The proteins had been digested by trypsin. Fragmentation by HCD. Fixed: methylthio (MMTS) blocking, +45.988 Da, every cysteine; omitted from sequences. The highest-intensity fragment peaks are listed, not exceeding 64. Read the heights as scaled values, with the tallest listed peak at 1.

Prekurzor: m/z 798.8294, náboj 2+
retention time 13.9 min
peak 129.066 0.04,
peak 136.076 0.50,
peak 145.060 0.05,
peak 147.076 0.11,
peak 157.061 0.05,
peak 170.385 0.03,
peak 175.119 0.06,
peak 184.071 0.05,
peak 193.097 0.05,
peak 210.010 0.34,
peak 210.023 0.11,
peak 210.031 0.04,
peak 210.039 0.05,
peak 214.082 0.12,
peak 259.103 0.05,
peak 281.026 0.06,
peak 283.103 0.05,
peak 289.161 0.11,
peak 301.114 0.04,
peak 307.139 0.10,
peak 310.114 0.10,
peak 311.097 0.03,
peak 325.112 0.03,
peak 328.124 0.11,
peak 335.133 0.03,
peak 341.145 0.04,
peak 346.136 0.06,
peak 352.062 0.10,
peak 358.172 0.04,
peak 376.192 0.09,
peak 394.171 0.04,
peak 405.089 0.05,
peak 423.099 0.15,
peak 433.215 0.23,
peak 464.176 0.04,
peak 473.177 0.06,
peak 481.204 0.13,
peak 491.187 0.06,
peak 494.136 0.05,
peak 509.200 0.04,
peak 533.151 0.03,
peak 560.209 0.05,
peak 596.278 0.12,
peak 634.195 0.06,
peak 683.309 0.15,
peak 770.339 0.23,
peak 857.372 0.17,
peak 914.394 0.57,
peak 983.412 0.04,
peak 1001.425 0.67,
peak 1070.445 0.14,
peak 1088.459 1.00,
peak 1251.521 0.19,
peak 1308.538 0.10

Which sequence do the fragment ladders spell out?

The precursor m/z of 798.8294 at charge 2+ translates to a neutral mass of 1595.644 Da.

y series read C-terminus first; origin at water plus a proton (19.018):
y1 175.119: +156.101 = R
y? 289.161: +114.042 = a mass that would fit N, or G + G
y? 376.192: +87.031 = S
y? 433.215: +57.023 = G
y? 596.278: +163.063 = Y
y? 683.309: +87.031 = S
y? 770.339: +87.030 = S
y? 857.372: +87.033 = S
y? 914.394: +57.022 = G
y? 1001.425: +87.031 = S
y? 1088.459: +87.034 = S
y? 1251.521: +163.062 = Y
y? 1308.538: +57.017 = G
Gap between the last y ion and the whole peptide (MH+): 288.11 = a gap of unknown composition

Take a proton (1.007) as the start and read the b series from the N-terminus:
b? 346.136: +345.129 = a gap of unknown composition
b? 509.200: +163.064 = Y

Partial sequence: <288.11>GYSSGSSSYGS<114.042>R.

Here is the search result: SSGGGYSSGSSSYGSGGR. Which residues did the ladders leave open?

288.11 Da is SSGG, whose residues add up to 288.107.
114.042 Da is GG, whose residues add up to 114.043.
Its calculated mass is 1595.645 Da, and the precursor gives 1595.644.

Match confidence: secure, 99%
Assignments:
- 136.076: imm Y
- 145.060: internal SG
- 147.076: a2
- 157.061: b2-H2O
- 175.119: y1
- 214.082: b3-H2O
- 259.103: internal SGGG
- 289.161: y3
- 328.124: b5-H2O
- 335.133: internal GGGY
- 346.136: b5
- 376.192: y4
- 433.215: y5
- 481.204: a6
- 491.187: b6-H2O
- 509.200: b6
- 596.278: y6
- 683.309: y7
- 770.339: y8
- 857.372: y9
- 914.394: y10
- 983.412: y11-H2O
- 1001.425: y11
- 1070.445: y12-H2O
- 1088.459: y12
- 1251.521: y13
- 1308.538: y14